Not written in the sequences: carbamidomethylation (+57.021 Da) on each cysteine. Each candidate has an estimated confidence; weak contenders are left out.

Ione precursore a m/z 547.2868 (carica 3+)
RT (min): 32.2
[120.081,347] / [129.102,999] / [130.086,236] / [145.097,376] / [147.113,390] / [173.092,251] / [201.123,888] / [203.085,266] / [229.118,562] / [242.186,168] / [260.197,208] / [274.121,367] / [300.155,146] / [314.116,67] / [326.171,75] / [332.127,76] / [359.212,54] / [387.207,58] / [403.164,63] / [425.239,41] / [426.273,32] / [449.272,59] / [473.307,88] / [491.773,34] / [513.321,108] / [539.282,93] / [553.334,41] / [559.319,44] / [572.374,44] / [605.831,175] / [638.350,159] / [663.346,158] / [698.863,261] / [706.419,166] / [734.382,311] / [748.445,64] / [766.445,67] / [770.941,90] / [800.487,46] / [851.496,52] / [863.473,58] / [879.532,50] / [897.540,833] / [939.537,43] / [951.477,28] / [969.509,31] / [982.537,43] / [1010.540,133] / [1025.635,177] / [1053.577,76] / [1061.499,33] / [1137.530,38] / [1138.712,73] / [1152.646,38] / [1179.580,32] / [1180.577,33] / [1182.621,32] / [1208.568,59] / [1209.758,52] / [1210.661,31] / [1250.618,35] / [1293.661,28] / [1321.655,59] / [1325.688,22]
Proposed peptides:
1. ATAADSLFDRQGFLK - 0.99
Modifications: none
Chemical formula: C73H114N20O23
Share of listed intensity explained: 43%
Bond coverage: 9 of 14
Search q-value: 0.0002
Source protein: DENN domain-containing protein 4C (DENND4C, Q5VZ89)
Position in protein: 592-606
Organism: Homo sapiens
Order taken from the database: A1-T2, S6-L7, R10-F13
Ion assignments: 129.102 [y1-18], 147.113 [y1], 145.097 [a2], 120.081 [immonium F], 734.382 [y13^2], 698.863 [y12^2], 173.092 [b2], 130.086 [y1-17], 260.197 [y2], 605.831 [y10^2], 242.186 [y2-18], 663.346 [y11^2], 1010.540 [y8], 748.445 [y6], 863.473 [y7], 1210.661 [y10], 1325.688 [y11]

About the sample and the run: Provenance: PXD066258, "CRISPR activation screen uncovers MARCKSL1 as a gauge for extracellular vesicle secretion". Sample organism: Homo sapiens. The proteins had been digested by trypsin. Fragmentation by HCD.